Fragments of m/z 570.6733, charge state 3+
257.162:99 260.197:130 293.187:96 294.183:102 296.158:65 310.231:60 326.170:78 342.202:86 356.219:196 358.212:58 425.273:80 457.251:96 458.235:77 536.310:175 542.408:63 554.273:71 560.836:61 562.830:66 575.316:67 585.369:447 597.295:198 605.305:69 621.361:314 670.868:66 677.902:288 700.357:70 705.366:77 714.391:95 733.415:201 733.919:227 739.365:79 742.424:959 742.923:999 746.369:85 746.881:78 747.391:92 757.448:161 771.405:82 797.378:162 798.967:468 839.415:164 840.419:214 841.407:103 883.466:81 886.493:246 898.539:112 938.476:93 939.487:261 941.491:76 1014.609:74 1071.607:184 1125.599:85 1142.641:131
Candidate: LLELVAGKETAPEVLK [99%]
PTMs: none; Elemental formula: C78H136N18O24; Theoretical neutral mass: 1708.9975 Da; Precursor error: +0.3 ppm; Intensity explained: 57%; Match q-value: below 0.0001
Assignments: internal AGK (257.16), y2 (260.20), y5 2+ (293.19), internal PEV (326.17), internal ELV (342.20), b3 (356.22), y10 2+ (536.31), y12 2+ (621.36), y13 2+ (677.90), y14-H2O 2+ (733.42), y14-H2O 2+ 13C (733.92), y14 2+ (742.42), y14 2+ 13C (742.92), y7 (757.45), y15 2+ (798.97), y8 (886.49), y10 (1071.61), y11 (1142.64)

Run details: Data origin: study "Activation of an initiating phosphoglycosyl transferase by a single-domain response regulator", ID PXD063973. The biological source of the sample is Myxococcus xanthus DK 1622. Recorded for this sample: strain: DK1622 background; material: cells. Protein digestion was performed with trypsin. Fragmentation by HCD; spectra measured on Orbitrap Exploris 480.